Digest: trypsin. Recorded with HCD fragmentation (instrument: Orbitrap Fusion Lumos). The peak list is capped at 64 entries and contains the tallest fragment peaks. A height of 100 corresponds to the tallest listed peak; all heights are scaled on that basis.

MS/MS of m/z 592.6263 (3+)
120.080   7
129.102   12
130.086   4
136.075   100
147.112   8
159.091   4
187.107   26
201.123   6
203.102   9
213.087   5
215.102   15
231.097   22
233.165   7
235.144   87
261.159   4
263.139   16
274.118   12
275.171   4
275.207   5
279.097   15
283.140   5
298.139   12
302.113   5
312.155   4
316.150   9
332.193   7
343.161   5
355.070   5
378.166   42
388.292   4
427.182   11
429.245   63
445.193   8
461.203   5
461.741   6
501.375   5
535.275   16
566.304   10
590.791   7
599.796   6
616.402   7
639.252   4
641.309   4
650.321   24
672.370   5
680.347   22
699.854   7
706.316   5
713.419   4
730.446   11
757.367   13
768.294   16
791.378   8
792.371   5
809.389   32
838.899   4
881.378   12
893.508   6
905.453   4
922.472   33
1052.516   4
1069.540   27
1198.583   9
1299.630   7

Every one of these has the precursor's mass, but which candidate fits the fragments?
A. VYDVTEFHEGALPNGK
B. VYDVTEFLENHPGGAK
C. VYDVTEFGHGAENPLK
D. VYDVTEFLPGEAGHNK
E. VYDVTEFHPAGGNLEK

B, which is VYDVTEFLENHPGGAK. Matched b and y fragment ions: 14 for A, 20 for B, 14 for C, 16 for D and 14 for E.

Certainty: 99%
Identified fragments: [(147.112, "y1"), (275.171, "y3"), (332.193, "y4"), (429.245, "y5"), (566.304, "y6"), (680.347, "y7"), (809.389, "y8"), (922.472, "y9"), (461.741, "y9^2"), (1069.540, "y10"), (535.275, "y10^2"), (1198.583, "y11"), (599.796, "y11^2"), (1299.630, "y12"), (650.321, "y12^2"), (699.854, "y13^2"), (757.367, "y14^2"), (838.899, "y15^2"), (263.139, "b2"), (378.166, "b3"), (129.102, "y1-H2O"), (130.086, "y1-NH3"), (201.123, "y2-NH3"), (791.378, "y8-H2O"), (905.453, "y9-NH3"), (1052.516, "y10-NH3"), (590.791, "y11-H2O^2"), (641.309, "y12-H2O^2"), (235.144, "a2"), (187.107, "internal-DV-CO"), (203.102, "internal-TE-CO"), (213.087, "internal-TE-H2O"), (215.102, "internal-DV"), (231.097, "internal-TE"), (233.165, "internal-FL-CO"), (261.159, "internal-FL"), (279.097, "internal-YD"), (283.140, "internal-PGGA"), (298.139, "internal-DVT-H2O"), (316.150, "internal-DVT"), (445.193, "internal-DVTE"), (120.080, "immonium F"), (136.075, "immonium Y")]